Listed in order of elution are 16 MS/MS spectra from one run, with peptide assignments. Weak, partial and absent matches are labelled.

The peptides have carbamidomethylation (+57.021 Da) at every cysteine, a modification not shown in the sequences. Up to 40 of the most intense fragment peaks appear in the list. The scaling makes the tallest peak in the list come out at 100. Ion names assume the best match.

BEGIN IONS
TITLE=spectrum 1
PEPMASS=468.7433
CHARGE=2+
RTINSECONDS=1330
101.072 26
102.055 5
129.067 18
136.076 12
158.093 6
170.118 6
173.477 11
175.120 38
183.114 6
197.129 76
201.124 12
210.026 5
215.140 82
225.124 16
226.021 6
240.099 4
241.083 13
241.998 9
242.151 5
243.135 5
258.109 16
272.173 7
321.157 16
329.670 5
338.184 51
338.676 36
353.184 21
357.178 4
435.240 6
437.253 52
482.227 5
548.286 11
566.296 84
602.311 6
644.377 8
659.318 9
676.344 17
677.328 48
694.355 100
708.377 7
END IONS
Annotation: {"175.120": "y_1 +R", "435.240": "y_3 +M(ox)I", "708.377": "y_6 +SSV", "158.093": "y_1-NH3", "644.377": "y_6-CH4SO", "102.055": "a_1", "201.124": "a_2"}
Matches:
#1 EVSSVM(ox)IR (prob. 90%)
Modified residues: oxidation on M6; Species: Nitratidesulfovibrio vulgaris; Observed mass: 935.472 Da

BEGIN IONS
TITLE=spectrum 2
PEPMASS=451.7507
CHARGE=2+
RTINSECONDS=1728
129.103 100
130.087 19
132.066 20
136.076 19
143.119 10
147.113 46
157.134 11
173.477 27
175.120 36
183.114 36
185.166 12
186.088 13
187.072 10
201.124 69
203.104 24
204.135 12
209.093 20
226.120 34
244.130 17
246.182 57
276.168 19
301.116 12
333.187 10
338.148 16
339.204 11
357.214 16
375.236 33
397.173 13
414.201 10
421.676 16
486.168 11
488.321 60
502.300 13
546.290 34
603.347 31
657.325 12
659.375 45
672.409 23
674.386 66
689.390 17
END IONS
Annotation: {"147.113": "y_1 +K", "246.182": "y_2 +V", "546.290": "y_5 +NAD", "659.375": "y_6 +I", "244.130": "b_2 +DK", "357.214": "b_3 +I", "657.325": "b_6 +NAD", "129.103": "y_1-H2O", "130.087": "y_1-NH3", "226.120": "b_2-H2O", "339.204": "b_3-H2O", "301.116": "internal NAD", "414.201": "internal INAD"}
Matches:
#1 DKINADVK (prob. 95%)
Modified residues: none; Species: Nitratidesulfovibrio vulgaris; Observed mass: 901.487 Da

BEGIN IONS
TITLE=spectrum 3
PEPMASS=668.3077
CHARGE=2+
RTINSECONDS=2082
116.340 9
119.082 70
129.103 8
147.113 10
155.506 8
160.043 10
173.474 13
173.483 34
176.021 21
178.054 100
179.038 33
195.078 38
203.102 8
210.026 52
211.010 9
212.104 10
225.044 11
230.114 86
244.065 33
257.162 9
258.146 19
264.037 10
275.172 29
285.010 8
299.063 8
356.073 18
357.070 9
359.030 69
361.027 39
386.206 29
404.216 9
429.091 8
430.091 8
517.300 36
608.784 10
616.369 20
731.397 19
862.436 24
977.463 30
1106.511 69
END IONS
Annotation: {"147.113": "y_1 +K", "275.172": "y_2 +Q", "404.216": "y_3 +E", "517.300": "y_4 +L", "616.369": "y_5 +V", "731.397": "y_6 +D", "862.436": "y_7 +M", "977.463": "y_8 +D", "1106.511": "y_9 +E", "230.114": "b_2 +TQ", "129.103": "y_1-H2O", "257.162": "y_2-H2O", "258.146": "y_2-NH3", "386.206": "y_3-H2O", "608.784": "y_10-H2O^2", "212.104": "b_2-H2O"}
Matches:
#1 TQEDMDVLEQK (prob. 99%)
Modified residues: none; Species: Nitratidesulfovibrio vulgaris; Observed mass: 1334.601 Da

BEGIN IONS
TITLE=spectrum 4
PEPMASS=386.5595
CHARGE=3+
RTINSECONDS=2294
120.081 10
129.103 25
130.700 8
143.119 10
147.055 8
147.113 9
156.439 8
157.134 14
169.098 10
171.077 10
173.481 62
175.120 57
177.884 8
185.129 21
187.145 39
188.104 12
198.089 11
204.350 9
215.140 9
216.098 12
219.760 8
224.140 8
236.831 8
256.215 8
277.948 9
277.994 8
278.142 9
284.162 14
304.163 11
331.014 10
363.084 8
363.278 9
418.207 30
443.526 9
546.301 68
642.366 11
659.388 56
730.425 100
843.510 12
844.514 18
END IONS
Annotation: {"175.120": "y_1 +R", "304.163": "y_2 +E", "418.207": "y_3 +N", "546.301": "y_4 +K", "659.388": "y_5 +I", "730.425": "y_6 +A", "843.510": "y_7 +I", "642.366": "y_5-NH3", "157.134": "internal IA-CO", "185.129": "internal IA", "187.145": "internal TI-CO", "188.104": "internal NT-CO", "198.089": "internal NT-H2O", "215.140": "internal TI", "216.098": "internal NT"}
Matches:
#1 VNTIAIKNER (prob. 99%)
Modified residues: none; Species: Nitratidesulfovibrio vulgaris; Observed mass: 1156.657 Da

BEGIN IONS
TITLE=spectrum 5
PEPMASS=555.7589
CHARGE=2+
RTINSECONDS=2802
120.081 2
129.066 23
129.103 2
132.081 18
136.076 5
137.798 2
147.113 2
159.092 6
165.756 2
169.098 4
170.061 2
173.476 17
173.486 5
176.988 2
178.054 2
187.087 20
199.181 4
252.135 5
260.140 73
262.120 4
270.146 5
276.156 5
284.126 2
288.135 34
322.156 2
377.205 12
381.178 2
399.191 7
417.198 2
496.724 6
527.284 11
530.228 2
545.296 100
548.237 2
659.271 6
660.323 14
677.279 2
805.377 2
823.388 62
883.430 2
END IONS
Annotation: {"147.113": "y_1 +K", "276.156": "y_2 +E", "377.205": "y_3 +T", "545.296": "y_5 +PA", "660.323": "y_6 +D", "823.388": "y_7 +Y", "288.135": "b_2 +TW", "129.103": "y_1-H2O", "527.284": "y_5-H2O", "805.377": "y_7-H2O", "496.724": "y_8-NH3^2", "260.140": "a_2", "169.098": "internal PA", "252.135": "internal PAT-H2O", "270.146": "internal PAT", "284.126": "internal DPA", "399.191": "internal PATE", "136.076": "immonium Y", "159.092": "immonium W"}
Matches:
#1 TWYDPATEK (prob. 99%)
Modified residues: none; Species: Nitratidesulfovibrio vulgaris; Observed mass: 1109.503 Da

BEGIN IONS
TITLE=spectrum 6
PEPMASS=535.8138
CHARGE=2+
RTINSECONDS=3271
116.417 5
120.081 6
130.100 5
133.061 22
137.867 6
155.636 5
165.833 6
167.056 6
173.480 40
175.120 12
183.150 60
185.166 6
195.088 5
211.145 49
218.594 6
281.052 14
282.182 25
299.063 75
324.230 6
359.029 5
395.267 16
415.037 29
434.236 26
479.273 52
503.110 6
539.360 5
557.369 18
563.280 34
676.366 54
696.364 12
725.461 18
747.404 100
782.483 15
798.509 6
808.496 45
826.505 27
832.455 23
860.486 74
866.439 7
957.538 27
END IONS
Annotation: {"175.120": "y_1 +R", "434.236": "y_4 +AST", "563.280": "y_5 +E", "676.366": "y_6 +L", "747.404": "y_7 +A", "860.486": "y_8 +L", "957.538": "y_9 +P", "479.273": "y_9^2", "211.145": "b_2 +LP", "324.230": "b_3 +L", "395.267": "b_4 +A", "183.150": "a_2", "282.182": "internal PLA"}
Matches:
#1 LPLALEASTR (prob. 99%)
Modified residues: none; Species: Nitratidesulfovibrio vulgaris; Observed mass: 1069.613 Da

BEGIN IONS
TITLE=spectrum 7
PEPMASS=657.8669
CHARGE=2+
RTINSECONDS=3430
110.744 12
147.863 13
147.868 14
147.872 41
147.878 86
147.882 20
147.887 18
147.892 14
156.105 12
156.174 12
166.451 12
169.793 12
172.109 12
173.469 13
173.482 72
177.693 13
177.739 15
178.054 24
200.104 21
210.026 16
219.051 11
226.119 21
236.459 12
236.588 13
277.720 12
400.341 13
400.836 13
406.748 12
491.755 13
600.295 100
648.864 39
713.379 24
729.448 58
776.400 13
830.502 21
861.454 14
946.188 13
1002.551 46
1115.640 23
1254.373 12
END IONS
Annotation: {"729.448": "y_7", "830.502": "y_8 +T", "1002.551": "y_10 +GD", "1115.640": "y_11 +L", "200.104": "b_2 +QA", "406.748": "y_8-H2O^2", "172.109": "a_2", "648.864": "p-H2O^2"}
Matches:
#1 QALGDTPLTASLK (prob. 90%)
Modified residues: none; Species: Nitratidesulfovibrio vulgaris; Observed mass: 1313.719 Da

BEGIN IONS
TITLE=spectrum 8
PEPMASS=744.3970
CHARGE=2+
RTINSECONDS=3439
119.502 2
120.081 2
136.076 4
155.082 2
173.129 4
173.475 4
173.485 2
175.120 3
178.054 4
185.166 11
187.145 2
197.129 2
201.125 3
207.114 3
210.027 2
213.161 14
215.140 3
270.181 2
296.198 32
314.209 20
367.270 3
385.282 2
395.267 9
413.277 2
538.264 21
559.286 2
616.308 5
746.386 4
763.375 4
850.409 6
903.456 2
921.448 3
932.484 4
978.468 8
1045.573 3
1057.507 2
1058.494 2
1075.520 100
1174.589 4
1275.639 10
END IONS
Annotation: {"175.120": "y_1 +R", "559.286": "y_5", "616.308": "y_6 +G", "763.375": "y_7 +F", "850.409": "y_8 +S", "921.448": "y_9 +A", "978.468": "y_10 +G", "1075.520": "y_11 +P", "538.264": "y_11^2", "1174.589": "y_12 +V", "1275.639": "y_13 +T", "213.161": "b_2 +VI", "314.209": "b_3 +T", "413.277": "b_4 +V", "1057.507": "y_11-H2O", "1058.494": "y_11-NH3", "296.198": "b_3-H2O", "395.267": "b_4-H2O", "185.166": "a_2", "385.282": "a_4", "155.082": "internal PG", "173.129": "internal TV-CO", "187.145": "internal IT-CO", "197.129": "internal VP", "201.125": "internal TV", "215.140": "internal IT", "120.081": "immonium F"}
Matches:
#1 VITVPGASFGPTGER (prob. 99%)
Modified residues: none; Species: Nitratidesulfovibrio vulgaris; Observed mass: 1486.779 Da

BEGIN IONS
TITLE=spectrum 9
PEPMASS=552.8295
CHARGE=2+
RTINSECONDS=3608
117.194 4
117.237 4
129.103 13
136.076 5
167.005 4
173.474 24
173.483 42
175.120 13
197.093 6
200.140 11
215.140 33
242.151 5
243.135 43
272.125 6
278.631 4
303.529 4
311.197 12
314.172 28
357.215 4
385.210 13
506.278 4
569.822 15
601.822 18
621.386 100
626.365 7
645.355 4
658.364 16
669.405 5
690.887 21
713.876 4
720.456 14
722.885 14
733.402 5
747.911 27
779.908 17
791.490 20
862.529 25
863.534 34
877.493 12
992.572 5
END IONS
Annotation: {"175.120": "y_1 +R", "621.386": "y_5", "311.197": "y_5^2", "720.456": "y_6 +V", "791.490": "y_7 +A", "862.529": "y_8 +A", "243.135": "b_2 +LE", "314.172": "b_3 +A", "385.210": "b_4 +A", "215.140": "a_2", "357.215": "a_4", "242.151": "internal AAV", "272.125": "internal EAA"}
Matches:
#1 LEAAVPHLVR (prob. 99%)
Modified residues: none; Species: Nitratidesulfovibrio vulgaris; Observed mass: 1103.644 Da

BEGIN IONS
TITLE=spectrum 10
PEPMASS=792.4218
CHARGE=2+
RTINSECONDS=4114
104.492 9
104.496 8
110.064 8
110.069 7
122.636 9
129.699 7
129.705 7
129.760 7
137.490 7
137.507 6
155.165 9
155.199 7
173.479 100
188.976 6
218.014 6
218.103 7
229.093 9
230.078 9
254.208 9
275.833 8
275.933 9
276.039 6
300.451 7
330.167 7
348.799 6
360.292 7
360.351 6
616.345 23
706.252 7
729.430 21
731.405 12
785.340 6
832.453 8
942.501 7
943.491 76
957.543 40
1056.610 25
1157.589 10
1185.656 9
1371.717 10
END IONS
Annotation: {"616.345": "y_5", "729.430": "y_6 +I", "957.543": "y_8 +DL", "1056.610": "y_9 +V", "1185.656": "y_10 +E"}
Matches:
#1 VNGQEVDLIAEQIR (prob. 90%)
Modified residues: none; Species: Nitratidesulfovibrio vulgaris; Observed mass: 1582.829 Da

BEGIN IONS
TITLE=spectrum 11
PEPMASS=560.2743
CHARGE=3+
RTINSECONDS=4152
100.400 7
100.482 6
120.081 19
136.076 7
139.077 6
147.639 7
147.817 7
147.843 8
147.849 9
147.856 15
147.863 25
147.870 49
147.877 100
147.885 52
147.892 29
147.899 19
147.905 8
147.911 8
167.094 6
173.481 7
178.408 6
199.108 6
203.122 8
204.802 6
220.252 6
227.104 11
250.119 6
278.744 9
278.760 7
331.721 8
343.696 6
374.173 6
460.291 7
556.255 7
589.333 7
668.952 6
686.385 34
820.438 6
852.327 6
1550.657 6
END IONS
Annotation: {"460.291": "y_4", "589.333": "y_5 +E", "686.385": "y_6 +P", "343.696": "y_6^2", "250.119": "a_2", "120.081": "immonium F", "136.076": "immonium Y"}
Matches:
#1 NYFPEINDPELTAR (prob. 60%)
Observed mass: 1677.801 Da

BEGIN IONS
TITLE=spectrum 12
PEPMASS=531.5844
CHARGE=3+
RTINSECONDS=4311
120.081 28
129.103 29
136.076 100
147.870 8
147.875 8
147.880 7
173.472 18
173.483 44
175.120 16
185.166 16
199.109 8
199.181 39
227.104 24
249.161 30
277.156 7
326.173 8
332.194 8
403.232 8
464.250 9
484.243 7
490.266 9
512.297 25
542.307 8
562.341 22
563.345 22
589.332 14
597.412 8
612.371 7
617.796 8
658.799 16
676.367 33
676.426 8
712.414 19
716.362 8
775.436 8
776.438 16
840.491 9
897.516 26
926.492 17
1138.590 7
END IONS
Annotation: {"175.120": "y_1 +R", "658.799": "y_11^2", "277.156": "b_2 +YL", "542.307": "y_5-CH4SO", "484.243": "y_8-H2O^2", "249.161": "a_2", "136.076": "immonium Y"}
Matches:
#1 YLESDEHIM(ox)NLGR (prob. 60%)
Observed mass: 1591.731 Da

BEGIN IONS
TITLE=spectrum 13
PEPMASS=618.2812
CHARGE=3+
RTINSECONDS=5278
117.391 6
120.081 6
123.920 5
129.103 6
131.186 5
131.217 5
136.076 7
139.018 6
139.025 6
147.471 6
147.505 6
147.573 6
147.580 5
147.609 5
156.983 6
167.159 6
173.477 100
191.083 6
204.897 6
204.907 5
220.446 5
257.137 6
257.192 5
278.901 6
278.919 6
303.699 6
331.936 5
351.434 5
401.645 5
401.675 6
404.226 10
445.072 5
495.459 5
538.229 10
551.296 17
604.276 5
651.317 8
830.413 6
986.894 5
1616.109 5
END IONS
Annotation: {"404.226": "y_4", "551.296": "y_5 +F", "538.229": "b_5", "651.317": "b_6 +L", "120.081": "immonium F", "136.076": "immonium Y"}
Matches:
#1 DGHEVLCVDNYFTGAR (prob. 90%)
Modified residues: only the fixed ones; Species: Nitratidesulfovibrio vulgaris; Observed mass: 1851.822 Da

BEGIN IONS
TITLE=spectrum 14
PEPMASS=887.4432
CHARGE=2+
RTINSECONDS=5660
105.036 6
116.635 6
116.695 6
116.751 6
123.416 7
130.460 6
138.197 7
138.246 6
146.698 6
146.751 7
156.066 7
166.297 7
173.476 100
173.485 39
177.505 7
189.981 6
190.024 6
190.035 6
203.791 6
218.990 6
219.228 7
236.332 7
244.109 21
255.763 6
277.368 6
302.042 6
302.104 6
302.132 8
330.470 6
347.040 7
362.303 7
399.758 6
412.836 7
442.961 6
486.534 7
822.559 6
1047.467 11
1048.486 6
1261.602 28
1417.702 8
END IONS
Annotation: {"1047.467": "y_9", "1261.602": "y_11 +TI", "1417.702": "y_13 +GV", "244.109": "b_2 +GW"}
Matches:
#1 GWIGVTIQDVDENTAR (prob. 90%)
Modified residues: none; Species: Nitratidesulfovibrio vulgaris; Observed mass: 1772.872 Da

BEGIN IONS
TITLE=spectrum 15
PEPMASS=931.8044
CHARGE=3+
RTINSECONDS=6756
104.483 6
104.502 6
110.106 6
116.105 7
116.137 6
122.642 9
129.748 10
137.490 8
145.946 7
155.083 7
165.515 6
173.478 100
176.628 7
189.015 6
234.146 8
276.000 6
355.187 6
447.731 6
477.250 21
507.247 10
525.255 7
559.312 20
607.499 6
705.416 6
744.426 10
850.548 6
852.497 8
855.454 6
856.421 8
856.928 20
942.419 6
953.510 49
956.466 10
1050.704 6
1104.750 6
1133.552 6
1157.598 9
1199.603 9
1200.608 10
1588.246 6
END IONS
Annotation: {"234.146": "y_2 +SK", "559.312": "y_5 +PID", "744.426": "y_7 +GK", "856.421": "y_15^2", "956.466": "y_17^2 +AE"}
Matches:
#1 ETPGLGTLIAEPSFTEQFMGKPIDSK (prob. 60%)
Observed mass: 2792.391 Da

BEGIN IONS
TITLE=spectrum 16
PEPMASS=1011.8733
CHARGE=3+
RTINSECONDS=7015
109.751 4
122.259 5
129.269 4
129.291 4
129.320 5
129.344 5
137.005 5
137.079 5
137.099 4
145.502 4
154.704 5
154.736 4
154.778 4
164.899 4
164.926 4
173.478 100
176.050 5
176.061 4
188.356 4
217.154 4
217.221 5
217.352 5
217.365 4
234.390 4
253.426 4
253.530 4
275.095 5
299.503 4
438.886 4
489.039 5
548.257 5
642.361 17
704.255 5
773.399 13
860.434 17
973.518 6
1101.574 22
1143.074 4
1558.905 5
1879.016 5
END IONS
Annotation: {"642.361": "y_6", "773.399": "y_7 +M", "860.434": "y_8 +S", "973.518": "y_9 +L", "1101.574": "y_11 +GA"}
Matches:
#1 LAALQDAIGGGPVADTGAAAVLGALSMPEVAAR (prob. 60%)
Observed mass: 3032.598 Da

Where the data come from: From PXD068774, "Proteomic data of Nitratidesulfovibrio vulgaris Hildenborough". The sample under study is from Nitratidesulfovibrio vulgaris str. Hildenborough. Sample conditions: strain: Hildenborough DSM 644; material: whole cell pellet; treatment: no sulfamethoxazole; dose: 0 µM; medium: hydrogen, acetate, sulfate; time: day 31, late stationary phase; extract: tryptic digest of crude extract. The enzyme used for digestion was trypsin. Note that the data were acquired on Orbitrap Fusion with HCD fragmentation.